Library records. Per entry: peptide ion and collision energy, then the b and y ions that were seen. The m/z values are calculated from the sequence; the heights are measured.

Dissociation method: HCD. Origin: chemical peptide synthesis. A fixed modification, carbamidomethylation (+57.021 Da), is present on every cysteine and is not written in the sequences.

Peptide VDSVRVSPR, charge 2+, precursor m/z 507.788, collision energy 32
175.119 | 50 (y1)
215.103 | 55 (b2)
272.172 | 24 (y2)
302.135 | 26 (b3)
307.690 | 8 (y5++)
328.690 | 2 (b6++)
357.224 | 17 (y6++)
359.204 | 34 (y3)
372.206 | 2 (b7++)
400.741 | 1000 (y7++)
420.732 | 2 (b8++)
458.272 | 83 (y4)
557.304 | 23 (b5)
614.373 | 3 (y5)
656.373 | 11 (b6)
743.405 | 48 (b7)
800.474 | 3 (y7)
840.457 | 9 (b8)
915.501 | 2 (y8)

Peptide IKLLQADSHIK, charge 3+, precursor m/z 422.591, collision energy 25
147.113 | 110 (y1)
199.132 | 5 (y3++)
242.186 | 208 (b2)
242.648 | 139 (y4++)
260.197 | 106 (y2)
298.710 | 89 (b5++)
300.161 | 71 (y5++)
334.229 | 12 (b6++)
335.680 | 86 (y6++)
355.270 | 107 (b3)
391.742 | 8 (b7++)
397.256 | 48 (y3)
399.709 | 132 (y7++)
456.251 | 169 (y8++)
468.354 | 31 (b4)
484.288 | 264 (y4)
503.788 | 145 (b9++)
512.793 | 412 (y9++)
560.330 | 11 (b10++)
576.840 | 1000 (y10++)
596.413 | 40 (b5)
599.315 | 381 (y5)
667.450 | 7 (b6)
670.352 | 716 (y6)
798.410 | 301 (y7)
911.495 | 90 (y8)
1006.568 | 33 (b9)
1024.579 | 31 (y9)

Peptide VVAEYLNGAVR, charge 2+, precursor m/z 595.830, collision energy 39
175.119 | 251 (y1)
199.144 | 521 (b2)
270.181 | 126 (b3)
274.187 | 33 (y2)
345.224 | 31 (y3)
399.224 | 31 (b4)
402.246 | 139 (y4)
516.289 | 322 (y5)
629.373 | 360 (y6)
792.436 | 574 (y7)
921.479 | 310 (y8)
992.516 | 1000 (y9)
1091.584 | 86 (y10)

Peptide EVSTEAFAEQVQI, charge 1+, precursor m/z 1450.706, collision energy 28
617.278 | 954 (b6)
764.346 | 845 (b7)
835.383 | 1000 (b8)
1092.484 | 993 (b10)
1191.553 | 797 (b11)

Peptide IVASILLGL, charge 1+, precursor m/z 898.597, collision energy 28
213.160 | 406 (b2)
284.197 | 292 (b3)
371.229 | 1000 (b4)
484.313 | 922 (b5)
597.397 | 968 (b6)
710.481 | 465 (b7)

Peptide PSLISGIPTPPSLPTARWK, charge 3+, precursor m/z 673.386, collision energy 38
147.113 | 25 (y1)
185.092 | 347 (b2)
298.176 | 480 (b3)
331.193 | 4 (y5++)
333.192 | 26 (y2)
379.719 | 181 (y6++)
411.260 | 160 (b4)
436.261 | 30 (y7++)
479.777 | 12 (y8++)
489.293 | 19 (y3)
498.292 | 50 (b5)
528.303 | 239 (y9++)
555.314 | 307 (b6)
560.330 | 48 (y4)
576.830 | 1000 (y10++)
627.354 | 17 (y11++)
661.378 | 91 (y5)
668.398 | 207 (b7)
675.880 | 20 (y12++)
758.431 | 713 (y6)
765.451 | 15 (b8)
804.449 | 12 (y15++)
866.498 | 40 (b9)
871.515 | 72 (y7)
958.547 | 154 (y8)
1055.600 | 419 (y9)
1147.636 | 4 (b12)
1152.652 | 242 (y10)
1253.700 | 33 (y11)
1350.753 | 115 (y12)

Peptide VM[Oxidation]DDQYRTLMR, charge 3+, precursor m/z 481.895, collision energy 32
175.119 | 168 (y1)
247.111 | 37 (b2)
306.159 | 38 (y2)
338.700 | 21 (y5++)
419.243 | 27 (y3)
420.231 | 61 (y6++)
484.261 | 463 (y7++)
520.291 | 78 (y4)
541.774 | 460 (y8++)
599.288 | 1000 (y9++)
672.805 | 708 (y10++)

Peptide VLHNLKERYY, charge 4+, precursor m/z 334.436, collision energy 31
175.613 | 21 (b3++)
182.081 | 146 (y1)
213.160 | 9 (b2)
345.145 | 58 (y2)
350.219 | 19 (b3)
353.224 | 8 (b6++)
374.861 | 485 (y8+++)
379.695 | 86 (y5++)
412.556 | 209 (y9+++)
436.237 | 71 (y6++)
464.262 | 6 (b4)
493.259 | 235 (y7++)
495.796 | 6 (b8++)
501.246 | 221 (y3)
561.788 | 1000 (y8++)
630.288 | 660 (y4)
758.383 | 293 (y5)
871.467 | 201 (y6)
985.510 | 234 (y7)

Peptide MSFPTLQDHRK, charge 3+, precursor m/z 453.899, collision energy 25
147.113 | 8 (y1)
219.080 | 101 (b2)
398.725 | 15 (y6++)
440.273 | 73 (y3)
449.249 | 63 (y7++)
497.775 | 1000 (y8++)
571.309 | 570 (y9++)
614.825 | 829 (y10++)
683.358 | 49 (y5)
796.442 | 27 (y6)
897.490 | 42 (y7)
994.543 | 63 (y8)

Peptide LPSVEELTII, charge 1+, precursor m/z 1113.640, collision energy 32
211.144 | 136 (b2)
245.186 | 32 (y2)
298.176 | 216 (b3)
397.245 | 149 (b4)
526.287 | 300 (b5)
655.330 | 1000 (b6)
768.414 | 264 (b7)
869.461 | 157 (b8)
982.546 | 52 (b9)

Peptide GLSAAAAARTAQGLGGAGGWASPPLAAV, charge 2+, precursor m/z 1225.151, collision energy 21
400.219 | 8 (b5)
470.297 | 15 (y5)
471.256 | 9 (b6)
542.293 | 17 (b7)
567.350 | 1000 (y6)
613.330 | 11 (b8)
654.382 | 217 (y7)
725.419 | 65 (y8)
769.432 | 36 (b9)
769.905 | 10 (b19++)
862.945 | 11 (b20++)
870.479 | 23 (b10)
898.464 | 18 (b21++)
911.499 | 23 (y9)
941.516 | 57 (b11)
941.980 | 28 (b22++)
968.520 | 18 (y10)
990.506 | 25 (b23++)
1025.542 | 61 (y11)
1025.545 | 61 (y23++)
1039.032 | 13 (b24++)
1061.064 | 10 (y24++)
1069.575 | 132 (b12)
1095.574 | 77 (b25++)
1096.579 | 96 (y12)
1096.582 | 96 (y25++)
1126.596 | 26 (b13)
1131.093 | 170 (b26++)
1153.600 | 39 (y13)
1166.611 | 95 (b27++)
1210.621 | 141 (y14)
1239.680 | 190 (b14)
1296.702 | 37 (b15)
1323.706 | 16 (y15)
1353.723 | 19 (b16)
1380.727 | 62 (y16)
1424.760 | 82 (b17)
1481.782 | 20 (b18)
1508.786 | 27 (y17)
1538.803 | 23 (b19)
1680.870 | 11 (y19)
1724.883 | 53 (b20)
1795.920 | 96 (b21)
1882.952 | 309 (b22)
1979.046 | 8 (y22)

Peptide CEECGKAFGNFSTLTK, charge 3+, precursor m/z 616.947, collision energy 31
147.113 | 401 (y1)
248.160 | 619 (y2)
290.081 | 1000 (b2)
361.245 | 227 (y3)
382.639 | 74 (b6++)
418.157 | 111 (b7++)
419.123 | 430 (b3)
462.292 | 188 (y4)
491.691 | 31 (b8++)
507.766 | 29 (y9++)
543.285 | 29 (y10++)
549.324 | 572 (y5)
577.224 | 36 (b10++)
579.154 | 97 (b4)
607.332 | 107 (y11++)
635.843 | 370 (y12++)
636.175 | 89 (b5)
650.758 | 93 (b11++)
696.393 | 420 (y6)
715.858 | 704 (y13++)
764.270 | 83 (b6)
780.380 | 807 (y14++)
810.436 | 275 (y7)
835.307 | 165 (b7)
844.901 | 288 (y15++)
867.457 | 854 (y8)
982.376 | 40 (b8)
1014.525 | 456 (y9)
1085.563 | 442 (y10)
1153.440 | 36 (b10)
1213.658 | 30 (y11)
1270.679 | 46 (y12)

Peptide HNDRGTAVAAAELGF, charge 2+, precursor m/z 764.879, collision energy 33
166.086 | 150 (y1)
223.108 | 136 (y2)
252.109 | 40 (b2)
336.192 | 57 (y3)
367.136 | 21 (b3)
376.675 | 71 (b7++)
426.210 | 265 (b8++)
461.728 | 579 (b9++)
497.247 | 1000 (b10++)
532.765 | 849 (b11++)
597.286 | 837 (b12++)
653.829 | 102 (b13++)
682.339 | 67 (b14++)
752.343 | 65 (b7)
851.412 | 135 (b8)
922.449 | 137 (b9)
993.486 | 168 (b10)
1064.523 | 180 (b11)
1193.566 | 273 (b12)

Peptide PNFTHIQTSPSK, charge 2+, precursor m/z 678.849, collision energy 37
147.113 | 299 (y1)
212.103 | 1000 (b2)
234.145 | 360 (y2)
331.198 | 921 (y3)
359.171 | 306 (b3)
418.230 | 251 (y4)
419.714 | 69 (b7++)
449.243 | 122 (y8++)
460.219 | 107 (b4)
470.238 | 26 (b8++)
499.767 | 65 (y9++)
519.277 | 193 (y5)
573.301 | 50 (y10++)
597.278 | 383 (b5)
630.323 | 271 (y11++)
647.336 | 291 (y6)
710.362 | 233 (b6)
760.420 | 342 (y7)
838.421 | 84 (b7)
897.479 | 336 (y8)
939.468 | 34 (b8)
998.527 | 246 (y9)
1026.500 | 54 (b9)
1145.595 | 125 (y10)
1259.638 | 53 (y11)